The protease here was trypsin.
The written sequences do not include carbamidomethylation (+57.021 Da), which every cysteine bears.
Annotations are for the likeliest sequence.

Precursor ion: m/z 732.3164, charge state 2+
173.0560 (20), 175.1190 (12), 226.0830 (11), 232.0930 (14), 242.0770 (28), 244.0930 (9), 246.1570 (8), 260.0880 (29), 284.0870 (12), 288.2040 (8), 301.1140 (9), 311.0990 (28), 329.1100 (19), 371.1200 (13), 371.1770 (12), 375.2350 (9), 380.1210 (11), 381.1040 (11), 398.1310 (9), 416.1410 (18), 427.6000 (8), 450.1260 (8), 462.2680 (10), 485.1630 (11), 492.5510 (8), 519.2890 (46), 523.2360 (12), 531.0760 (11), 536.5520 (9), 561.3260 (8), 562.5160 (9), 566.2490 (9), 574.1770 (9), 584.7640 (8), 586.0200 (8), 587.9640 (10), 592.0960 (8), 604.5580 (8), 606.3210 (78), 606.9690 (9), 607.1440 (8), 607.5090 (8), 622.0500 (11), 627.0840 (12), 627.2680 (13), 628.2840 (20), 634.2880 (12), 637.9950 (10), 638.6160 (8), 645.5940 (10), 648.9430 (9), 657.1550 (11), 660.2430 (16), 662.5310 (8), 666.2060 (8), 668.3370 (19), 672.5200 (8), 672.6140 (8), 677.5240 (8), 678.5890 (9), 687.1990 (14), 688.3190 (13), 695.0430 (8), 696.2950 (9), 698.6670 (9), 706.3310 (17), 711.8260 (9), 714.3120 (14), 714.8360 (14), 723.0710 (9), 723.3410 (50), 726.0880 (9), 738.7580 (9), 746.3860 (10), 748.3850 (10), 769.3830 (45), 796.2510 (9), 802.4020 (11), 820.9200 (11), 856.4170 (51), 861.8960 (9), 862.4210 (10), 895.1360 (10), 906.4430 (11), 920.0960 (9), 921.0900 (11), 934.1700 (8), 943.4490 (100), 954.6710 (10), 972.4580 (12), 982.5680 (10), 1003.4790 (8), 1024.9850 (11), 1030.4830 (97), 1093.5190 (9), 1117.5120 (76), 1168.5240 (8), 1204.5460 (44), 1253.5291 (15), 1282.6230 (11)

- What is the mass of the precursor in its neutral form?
  1462.618 Da, found by subtracting 1.00728 from the m/z and multiplying the difference by 2.

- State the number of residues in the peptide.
  Peptide length = 15 residues.

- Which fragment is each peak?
  173.0560 b2, 175.1190 y1, 232.0930 a3, 242.0770 b3-18, 260.0880 b3, 288.2040 y2, 329.1100 b4-18, 375.2350 y3, 416.1410 b5-18, 462.2680 y4, 519.2890 y5, 606.3210 y6, 769.3830 y7, 856.4170 y8, 943.4490 y9, 1030.4830 y10, 1117.5120 y11, 1204.5460 y12

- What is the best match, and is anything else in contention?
  1. DGSSSSSSYSGSSLR: 99%

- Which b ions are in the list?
  b2 and b3.

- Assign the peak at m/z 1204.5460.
  m/z 1204.5460: y12, the last 12 residues (SSSSSYSGSSLR), charge 1+.